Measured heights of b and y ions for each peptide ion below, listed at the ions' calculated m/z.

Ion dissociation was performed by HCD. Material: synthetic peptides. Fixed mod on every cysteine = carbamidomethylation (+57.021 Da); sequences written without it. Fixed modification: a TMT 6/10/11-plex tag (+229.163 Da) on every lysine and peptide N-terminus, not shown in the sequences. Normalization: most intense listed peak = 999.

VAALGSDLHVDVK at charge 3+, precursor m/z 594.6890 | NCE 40
329.239:150 b1,376.276:290 y1,
400.276:170 b2,413.753:110 y5(2+),
471.313:350 b3,475.344:500 y2,
547.314:40 b9(2+),584.397:210 b4,
590.371:579 y3,641.418:120 b5,
654.361:50 b11(2+),689.440:450 y4,
728.450:60 b6,826.498:80 y5,
843.477:999 b7,939.582:20 y6,
956.561:260 b8,1198.663:10 y9

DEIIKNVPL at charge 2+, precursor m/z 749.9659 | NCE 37
229.155:170 y2,328.223:10 y3,
345.197:90 b1,474.240:150 b2,
529.337:170 b5(2+),586.358:999 b6(2+),
587.324:140 b3,635.892:689 b7(2+),
700.408:90 b4,799.524:40 y5,
912.608:30 y6,1025.692:10 y7,
1057.666:20 b5,1154.735:10 y8,
1171.709:40 b6,1270.777:30 b7

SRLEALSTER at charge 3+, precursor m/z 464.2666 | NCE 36
175.119:999 y1,237.155:260 b2(2+),
246.624:10 y4(2+),293.697:20 b3(2+),
303.166:10 y5(2+),304.162:60 y2,
317.202:30 b1,358.219:330 b4(2+),
393.737:180 b5(2+),405.209:150 y3,
450.279:220 b6(2+),473.303:20 b2,
492.241:729 y4,493.795:320 b7(2+),
537.799:20 y9(2+),544.319:220 b8(2+),
605.325:340 y5,608.840:380 b9(2+),
676.362:400 y6,715.430:30 b4,
786.467:40 b5,805.405:170 y7,
899.551:30 b6,918.489:130 y8,
986.583:30 b7,1087.631:10 b8

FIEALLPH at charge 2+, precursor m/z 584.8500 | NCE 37
156.077:689 y1,253.130:999 y2,
366.214:30 y3,377.239:160 b1,
490.323:120 b2,619.365:360 b3,
690.402:949 b4,803.486:819 b5,
916.570:180 b6

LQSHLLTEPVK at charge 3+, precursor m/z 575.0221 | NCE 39
286.702:90 y3(2+),343.254:40 b1,
348.206:999 b4(2+),376.276:370 y1,
404.748:350 b5(2+),461.290:70 b6(2+),
471.313:100 b2,475.344:110 y2,
511.813:20 b7(2+),558.345:250 b3,
572.397:609 y3,576.335:20 b8(2+),
695.404:230 b4,701.440:60 y4,
802.487:110 y5,808.488:40 b5,
915.571:40 y6,921.572:10 b6